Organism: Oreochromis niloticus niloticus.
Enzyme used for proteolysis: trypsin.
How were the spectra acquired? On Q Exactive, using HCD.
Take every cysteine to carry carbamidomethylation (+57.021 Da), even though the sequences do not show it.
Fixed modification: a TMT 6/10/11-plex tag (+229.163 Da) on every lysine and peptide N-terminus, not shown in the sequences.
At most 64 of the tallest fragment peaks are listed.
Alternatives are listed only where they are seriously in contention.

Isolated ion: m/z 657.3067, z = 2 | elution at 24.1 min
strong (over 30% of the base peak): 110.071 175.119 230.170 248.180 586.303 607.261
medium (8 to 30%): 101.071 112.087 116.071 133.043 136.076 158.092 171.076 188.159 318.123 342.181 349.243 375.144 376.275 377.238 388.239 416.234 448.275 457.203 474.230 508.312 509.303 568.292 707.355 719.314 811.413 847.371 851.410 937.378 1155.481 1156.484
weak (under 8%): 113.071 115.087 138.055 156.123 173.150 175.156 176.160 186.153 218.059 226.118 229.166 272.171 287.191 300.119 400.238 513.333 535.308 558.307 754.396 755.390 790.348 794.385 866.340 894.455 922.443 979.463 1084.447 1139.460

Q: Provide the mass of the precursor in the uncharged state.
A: Neutral mass = 2 × (m/z − 1.00728) = 1312.599 Da.

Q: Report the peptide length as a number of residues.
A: Number of residues: 11.

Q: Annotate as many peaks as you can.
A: 175.12 (y1 +R), 607.26 (y6), 866.34 (y9 +SGD), 937.38 (y10 +A), 377.24 (b1 +F), 448.28 (b2 +A), 535.31 (b3 +S), 707.36 (b5 +GD), 794.39 (b6 +S), 851.41 (b7 +G), 922.44 (b8 +A), 979.46 (b9 +G), 158.09 (y1-NH3), 318.12 (y2-NH3), 375.14 (y3-NH3), 349.24 (a1), 894.46 (a8), 112.09 (immonium R-NH3), 133.04 (immonium C(cam)), 230.17 (cleaved tag)

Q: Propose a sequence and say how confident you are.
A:
#1 FASGDSGAGCR (confidence 99%)

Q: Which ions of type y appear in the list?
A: y1, y6, y9 and y10.